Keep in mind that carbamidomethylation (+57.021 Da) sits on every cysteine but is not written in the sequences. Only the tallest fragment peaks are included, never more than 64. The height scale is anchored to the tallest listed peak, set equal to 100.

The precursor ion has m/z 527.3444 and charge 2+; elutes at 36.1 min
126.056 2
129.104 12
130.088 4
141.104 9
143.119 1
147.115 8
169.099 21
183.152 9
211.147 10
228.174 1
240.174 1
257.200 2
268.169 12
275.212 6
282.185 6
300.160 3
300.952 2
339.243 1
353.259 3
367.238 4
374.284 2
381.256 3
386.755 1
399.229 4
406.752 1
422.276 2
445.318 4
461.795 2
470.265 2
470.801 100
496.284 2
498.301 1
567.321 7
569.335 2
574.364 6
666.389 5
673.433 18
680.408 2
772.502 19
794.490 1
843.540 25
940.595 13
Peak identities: {"147.115": "y1 +K", "275.212": "y2 +K", "374.284": "y3 +V", "445.318": "y4 +A", "574.364": "y5 +E", "673.433": "y6 +V", "772.502": "y7 +V", "386.755": "y7(2+)", "843.540": "y8 +A", "422.276": "y8(2+)", "940.595": "y9 +P", "470.801": "y9(2+)", "211.147": "b2 +IP", "282.185": "b3 +A", "381.256": "b4 +V", "680.408": "b7 +VEA", "129.104": "y1-H2O", "130.088": "y1-NH3", "257.200": "y2-H2O", "461.795": "y9-H2O(2+)", "183.152": "a2", "353.259": "a4", "141.104": "internal-PA-CO", "169.099": "internal-PA", "228.174": "internal-VK", "268.169": "internal-PAV", "300.160": "internal-VEA", "367.238": "internal-PAVV", "399.229": "internal-AVVE", "496.284": "internal-PAVVE", "567.321": "internal-PAVVEA"}
Hits: {"IPAVVEAVKK": 0.99}
Formula: C49H88N12O13
Mass error: +14.1 ppm
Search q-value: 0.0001
Residues whose order the peaks leave open: none

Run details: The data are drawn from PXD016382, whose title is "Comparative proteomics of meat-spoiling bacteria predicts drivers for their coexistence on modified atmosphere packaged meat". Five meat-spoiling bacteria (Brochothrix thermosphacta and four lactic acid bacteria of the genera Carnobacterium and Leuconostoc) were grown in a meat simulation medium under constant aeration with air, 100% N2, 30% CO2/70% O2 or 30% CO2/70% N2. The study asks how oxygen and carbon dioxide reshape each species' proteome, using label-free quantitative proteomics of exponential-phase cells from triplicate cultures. The sample: material: bacterial cells; medium: meat simulation medium; time: exponential growth phase. Digestion enzyme: trypsin. Spectra were acquired by HCD fragmentation; the instrument was Q Exactive HF-X.